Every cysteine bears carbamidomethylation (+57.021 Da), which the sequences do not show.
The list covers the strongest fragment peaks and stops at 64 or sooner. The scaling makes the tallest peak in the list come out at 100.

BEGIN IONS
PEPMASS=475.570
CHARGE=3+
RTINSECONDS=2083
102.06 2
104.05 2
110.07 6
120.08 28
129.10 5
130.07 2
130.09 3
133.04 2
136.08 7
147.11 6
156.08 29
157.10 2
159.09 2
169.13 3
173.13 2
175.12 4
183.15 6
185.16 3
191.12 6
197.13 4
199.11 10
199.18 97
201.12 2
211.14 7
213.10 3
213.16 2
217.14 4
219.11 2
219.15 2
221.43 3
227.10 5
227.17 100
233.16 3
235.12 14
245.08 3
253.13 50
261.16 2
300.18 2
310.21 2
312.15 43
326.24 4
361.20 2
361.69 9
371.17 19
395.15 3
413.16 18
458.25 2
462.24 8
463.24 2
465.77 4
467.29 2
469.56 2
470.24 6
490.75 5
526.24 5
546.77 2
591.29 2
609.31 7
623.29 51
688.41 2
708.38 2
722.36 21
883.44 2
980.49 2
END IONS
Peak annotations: y1 at 156.08; y2 at 213.10; y4 at 463.24; y8 at 883.44; y9 at 980.49; y9++ at 490.75; b2 at 219.11; a2 at 191.12; immonium E at 102.06; immonium H at 110.07; immonium F at 120.08; immonium Y at 136.08
Potential peptides:
#1 FAPEPSGYLHIGH | moderate, 65%
#2 another sequence or form | very weak, 35%

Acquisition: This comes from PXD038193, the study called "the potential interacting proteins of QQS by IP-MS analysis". The sample was obtained from Arabidopsis thaliana. Sample conditions: material: anthers; time: flower stage 12-15; genotype: QQS overexpression (35S:QQS-GFP); extract: anti-GFP immunoprecipitation. Protease used: trypsin. The instrument in this experiment was LTQ; ions were fragmented by HCD.